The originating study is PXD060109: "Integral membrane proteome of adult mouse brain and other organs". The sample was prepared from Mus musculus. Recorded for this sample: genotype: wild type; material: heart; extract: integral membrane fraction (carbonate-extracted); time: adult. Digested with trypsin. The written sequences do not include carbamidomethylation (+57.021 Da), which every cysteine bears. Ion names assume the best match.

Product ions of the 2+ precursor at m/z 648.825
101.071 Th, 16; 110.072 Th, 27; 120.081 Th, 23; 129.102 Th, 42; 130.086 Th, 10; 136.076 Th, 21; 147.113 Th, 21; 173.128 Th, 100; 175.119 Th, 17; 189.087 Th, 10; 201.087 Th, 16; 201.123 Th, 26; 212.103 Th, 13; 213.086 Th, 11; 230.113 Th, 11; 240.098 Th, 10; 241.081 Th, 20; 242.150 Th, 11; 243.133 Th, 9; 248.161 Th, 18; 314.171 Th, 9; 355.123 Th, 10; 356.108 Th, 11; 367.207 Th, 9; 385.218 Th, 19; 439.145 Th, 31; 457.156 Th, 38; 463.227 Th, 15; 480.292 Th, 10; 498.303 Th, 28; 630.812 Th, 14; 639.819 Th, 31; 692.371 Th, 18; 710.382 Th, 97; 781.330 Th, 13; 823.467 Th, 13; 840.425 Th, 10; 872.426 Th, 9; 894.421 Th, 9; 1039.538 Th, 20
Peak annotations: y1 +K = 147.113; y2 +T = 248.161; y3 +H = 385.218; y4 +L = 498.303; y6 +PD = 710.382; y7 +L = 823.467; y9 +DT = 1039.538; y1-18 = 129.102; y1-17 = 130.086; y3-18 = 367.207; y4-18 = 480.292; y6-18 = 692.371; b2-18 = 240.098; b2-17 = 241.081; b3-18 = 355.123; b3-17 = 356.108; b4-17 = 457.156; b7-18 = 781.330; b8-18 = 894.421; a1 = 101.071; a2 = 230.113; prec-18(2+) = 639.819; internal-PD = 213.086; internal-PDLH = 463.227; Imm-H = 110.072
Candidates:
  QEDTLPDLHTK | almost certain
Mods: none | Elemental formula: C55H89N15O21 | Theoretical neutral mass: 1295.6357 Da | Explained intensity: 62% | Backbone bonds with an ion: 7 of 10 | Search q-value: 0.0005 | Specificity: one end was not made by the enzyme